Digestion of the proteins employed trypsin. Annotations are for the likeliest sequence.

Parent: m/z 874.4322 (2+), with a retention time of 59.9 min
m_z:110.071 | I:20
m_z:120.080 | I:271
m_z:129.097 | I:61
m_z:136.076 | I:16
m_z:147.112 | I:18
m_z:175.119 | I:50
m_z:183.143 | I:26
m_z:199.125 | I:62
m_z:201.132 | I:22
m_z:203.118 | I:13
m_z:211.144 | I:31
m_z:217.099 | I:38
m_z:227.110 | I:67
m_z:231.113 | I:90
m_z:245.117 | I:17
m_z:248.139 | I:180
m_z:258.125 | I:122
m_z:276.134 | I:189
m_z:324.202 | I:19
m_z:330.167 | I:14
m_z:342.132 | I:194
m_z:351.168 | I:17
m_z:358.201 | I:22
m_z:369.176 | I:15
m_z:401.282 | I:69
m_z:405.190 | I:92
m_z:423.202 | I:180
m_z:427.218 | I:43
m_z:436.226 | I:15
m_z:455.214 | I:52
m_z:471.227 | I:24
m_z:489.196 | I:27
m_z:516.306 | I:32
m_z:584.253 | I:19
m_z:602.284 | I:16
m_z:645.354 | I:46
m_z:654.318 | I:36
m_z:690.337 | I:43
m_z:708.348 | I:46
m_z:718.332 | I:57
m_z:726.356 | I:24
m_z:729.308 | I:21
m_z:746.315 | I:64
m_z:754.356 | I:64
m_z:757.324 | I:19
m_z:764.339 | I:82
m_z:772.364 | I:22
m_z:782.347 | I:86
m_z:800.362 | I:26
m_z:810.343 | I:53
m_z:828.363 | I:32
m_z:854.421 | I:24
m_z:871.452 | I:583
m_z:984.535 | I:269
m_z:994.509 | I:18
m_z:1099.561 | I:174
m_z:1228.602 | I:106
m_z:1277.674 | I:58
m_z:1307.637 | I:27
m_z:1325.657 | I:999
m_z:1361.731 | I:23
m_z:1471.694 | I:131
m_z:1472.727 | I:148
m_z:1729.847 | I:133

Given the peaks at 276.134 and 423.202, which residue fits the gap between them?
Gap: 147.068 | Match: phenylalanine (F) | Residue mass: 147.068

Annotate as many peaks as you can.
y(1) (175.119), y(3) (401.282), y(5) (645.354), y(7) (871.452), y(7)^2+ (436.226), y(8) (984.535), y(9) (1099.561), y(10) (1228.602), y(11) (1325.657), y(12) (1472.727), b(2) (276.134), b(3) (423.202), y(7)-NH3 (854.421), y(11)-H2O (1307.637), b(2)-H2O (258.125), b(3)-H2O (405.190), b(6)-H2O (746.315), a(2) (248.139), int LP (211.144), int PED (342.132), int PEDL (455.214), int FPED (489.196), int PEEDI (584.253), Imm-F (120.080)

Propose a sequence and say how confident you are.
  QFFPEDLPEEDILR	confident

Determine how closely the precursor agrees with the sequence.
The calculated m/z comes out at 874.4305, for an error of +1.9 ppm.